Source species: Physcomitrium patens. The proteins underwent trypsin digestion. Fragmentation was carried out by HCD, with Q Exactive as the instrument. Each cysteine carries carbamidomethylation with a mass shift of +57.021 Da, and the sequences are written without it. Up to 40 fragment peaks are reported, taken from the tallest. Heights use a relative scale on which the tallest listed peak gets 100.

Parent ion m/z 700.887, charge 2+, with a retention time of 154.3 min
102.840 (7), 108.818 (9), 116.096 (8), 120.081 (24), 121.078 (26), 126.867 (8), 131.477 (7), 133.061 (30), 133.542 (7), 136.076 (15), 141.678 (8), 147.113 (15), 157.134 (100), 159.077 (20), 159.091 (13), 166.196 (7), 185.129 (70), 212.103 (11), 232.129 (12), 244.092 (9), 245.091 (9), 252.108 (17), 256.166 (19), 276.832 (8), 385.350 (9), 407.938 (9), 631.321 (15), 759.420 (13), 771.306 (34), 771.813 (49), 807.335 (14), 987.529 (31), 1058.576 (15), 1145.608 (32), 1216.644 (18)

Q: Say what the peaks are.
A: [(147.113, "y1"), (157.134, "a2"), (159.077, "internal-AS"), (185.129, "b2"), (256.166, "b3"), (759.420, "y6"), (987.529, "y8"), (1058.576, "y9"), (1145.608, "y10"), (1216.644, "y11")]

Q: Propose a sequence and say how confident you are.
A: ALASADLEQLLEK
Confidence in the match: confident
Competing matches: n/a

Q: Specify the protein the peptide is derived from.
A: 50S ribosomal protein L12, chloroplastic (LOC112292996, A0A2K1J6S3), residues 58 to 70.

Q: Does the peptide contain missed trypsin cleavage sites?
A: No.